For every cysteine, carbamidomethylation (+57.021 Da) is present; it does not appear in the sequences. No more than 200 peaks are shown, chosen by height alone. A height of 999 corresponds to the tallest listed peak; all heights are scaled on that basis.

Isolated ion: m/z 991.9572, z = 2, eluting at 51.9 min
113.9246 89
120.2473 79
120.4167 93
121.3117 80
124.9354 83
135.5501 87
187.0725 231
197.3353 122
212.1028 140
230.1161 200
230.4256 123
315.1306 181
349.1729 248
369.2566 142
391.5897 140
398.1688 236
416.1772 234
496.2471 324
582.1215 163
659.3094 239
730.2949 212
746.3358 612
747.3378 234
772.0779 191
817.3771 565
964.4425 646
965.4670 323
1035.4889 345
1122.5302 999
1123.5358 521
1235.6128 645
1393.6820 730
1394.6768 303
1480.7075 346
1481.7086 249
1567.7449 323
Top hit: GEQTSSGTLSAFASYFN[+0.9840]SK, firm, 99%
Modifications: deamidation on N17 | Calculated mass: 1981.8905 Da | Explained intensity: 84% | Organism: Homo sapiens
Matched peaks: 187.0725 [b2] | 212.1028 [int(QT-H2O)] | 230.1161 [int(QT)] | 315.1306 [b3] | 349.1729 [y3] | 398.1688 [b4-H2O] | 416.1772 [b4] | 496.2471 [y4] | 659.3094 [y5] | 730.2949 [b8-H2O] | 746.3358 [y6] | 747.3378 [y6 isotope] | 817.3771 [y7] | 964.4425 [y8] | 1035.4889 [y9] | 1122.5302 [y10] | 1123.5358 [y10 isotope] | 1235.6128 [y11] | 1393.6820 [y13] | 1394.6768 [y13 isotope] | 1480.7075 [y14] | 1481.7086 [y14 isotope] | 1567.7449 [y15]

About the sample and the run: Species sampled: Homo sapiens. Digest: trypsin. Ion dissociation was performed by HCD.